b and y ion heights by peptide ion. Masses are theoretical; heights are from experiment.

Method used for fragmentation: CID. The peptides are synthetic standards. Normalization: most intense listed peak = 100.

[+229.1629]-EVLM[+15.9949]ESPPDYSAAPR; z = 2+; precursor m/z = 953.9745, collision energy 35
(359.213; 16) = b1
(458.281; 16) = b2
(530.757; 11) = y10 2+
(571.365; 21) = b3
(664.341; 100) = y6
(718.401; 11) = b4
(779.368; 5) = y7
(847.443; 32) = b5
(876.421; 5) = y8
(934.475; 32) = b6
(973.474; 47) = y9
(1060.506; 37) = y10
(1189.548; 11) = y11
(1243.608; 47) = b9
(1336.584; 11) = y12
(1449.668; 11) = y13
(1548.736; 11) = y14
(1635.777; 5) = b13

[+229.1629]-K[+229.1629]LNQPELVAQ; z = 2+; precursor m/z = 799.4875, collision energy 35
(584.858; 30) = b6 2+
(587.428; 2) = b1
(641.400; 52) = b7 2+
(656.361; 4) = y6
(690.934; 100) = b8 2+
(700.512; 1) = b2
(726.453; 52) = b9 2+
(814.555; 2) = b3
(942.614; 13) = b4
(1168.709; 2) = b6
(1281.793; 3) = b7
(1380.861; 2) = b8
(1451.899; 2) = b9

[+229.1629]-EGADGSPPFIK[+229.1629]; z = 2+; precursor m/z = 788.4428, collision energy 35
(359.213; 10) = b1
(376.276; 20) = y1
(416.234; 7) = b2
(459.287; 3) = y6 2+
(487.271; 8) = b3
(489.360; 10) = y2
(602.298; 100) = b4
(636.428; 5) = y3
(659.320; 10) = b5
(733.481; 11) = y4
(746.352; 50) = b6
(830.534; 71) = y5
(843.405; 2) = b7
(917.566; 6) = y6
(974.587; 78) = y7
(1087.526; 9) = b9
(1089.614; 7) = y8
(1160.651; 2) = y9
(1200.610; 12) = b10
(1217.673; 8) = y10

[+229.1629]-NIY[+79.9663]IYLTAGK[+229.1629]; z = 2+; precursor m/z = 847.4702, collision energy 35
(344.213; 50) = b1
(376.276; 25) = y1
(433.297; 59) = y2
(441.268; 1) = y6 2+
(457.297; 27) = b2
(497.810; 1) = y7 2+
(504.334; 53) = y3
(605.382; 100) = y4
(619.325; 24) = y8 2+
(675.867; 5) = y9 2+
(700.327; 40) = b3
(718.466; 48) = y5
(813.411; 47) = b4
(881.529; 67) = y6
(976.474; 58) = b5
(994.613; 35) = y7
(1089.558; 64) = b6
(1190.606; 4) = b7
(1237.643; 40) = y8
(1261.643; 4) = b8
(1318.665; 14) = b9
(1350.727; 37) = y9

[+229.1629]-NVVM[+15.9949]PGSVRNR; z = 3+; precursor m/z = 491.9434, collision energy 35
(443.282; 100) = b2
(542.350; 100) = b3
(650.356; 100) = b10 2+

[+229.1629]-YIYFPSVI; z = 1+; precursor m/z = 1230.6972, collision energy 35
(393.234; 10) = b1
(506.318; 22) = b2
(562.324; 1) = y5
(669.381; 52) = b3
(816.449; 100) = b4
(913.502; 3) = b5
(1000.534; 11) = b6
(1099.603; 34) = b7

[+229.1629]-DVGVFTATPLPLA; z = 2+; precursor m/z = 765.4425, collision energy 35
(300.192; 45) = y3
(413.276; 2) = y4
(501.287; 2) = b3
(510.329; 58) = y5
(600.355; 9) = b4
(611.376; 41) = y6
(682.413; 4) = y7
(747.424; 16) = b5
(783.461; 4) = y8
(848.472; 7) = b6
(919.509; 50) = b7
(930.529; 6) = y9
(1020.556; 100) = b8
(1230.693; 73) = b10

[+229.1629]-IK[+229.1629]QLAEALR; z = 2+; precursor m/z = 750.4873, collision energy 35
(288.203; 2) = y2
(343.254; 8) = b1
(359.240; 40) = y3
(400.735; 1) = y7 2+
(471.331; 11) = b4 2+
(488.283; 6) = y4
(506.850; 11) = b5 2+
(559.320; 12) = y5
(571.371; 48) = b6 2+
(579.364; 14) = y8 2+
(606.889; 100) = b7 2+
(663.431; 56) = b8 2+
(672.404; 64) = y6
(700.512; 20) = b2
(800.462; 14) = y7
(828.571; 13) = b3
(941.655; 12) = b4
(1012.692; 16) = b5
(1141.734; 65) = b6
(1157.720; 29) = y8
(1212.772; 24) = b7
(1325.856; 50) = b8

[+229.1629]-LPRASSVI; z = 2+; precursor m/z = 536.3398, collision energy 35
(231.170; 7) = y2
(316.690; 3) = y6 2+
(334.226; 5) = b4 2+
(343.254; 51) = b1
(377.742; 9) = b5 2+
(421.258; 51) = b6 2+
(440.307; 3) = b2
(470.793; 82) = b7 2+
(596.408; 3) = b3
(632.373; 1) = y6
(729.425; 100) = y7
(754.477; 2) = b5
(841.509; 7) = b6
(940.578; 10) = b7

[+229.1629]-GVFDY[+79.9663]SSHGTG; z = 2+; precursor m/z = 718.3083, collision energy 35
(229.603; 1) = y5 2+
(234.108; 2) = y3
(273.119; 1) = y6 2+
(287.192; 8) = b1
(371.167; 11) = y4
(386.260; 19) = b2
(394.634; 35) = y7 2+
(458.199; 10) = y5
(525.682; 2) = y9 2+
(533.328; 10) = b3
(545.231; 10) = y6
(575.216; 5) = y10 2+
(601.758; 86) = b8 2+
(630.268; 100) = b9 2+
(648.355; 84) = b4
(680.792; 92) = b10 2+
(788.261; 33) = y7
(891.385; 18) = b5
(903.288; 7) = y8
(978.417; 24) = b6
(1050.356; 8) = y9
(1065.449; 34) = b7
(1149.425; 2) = y10
(1202.508; 5) = b8
(1259.530; 2) = b9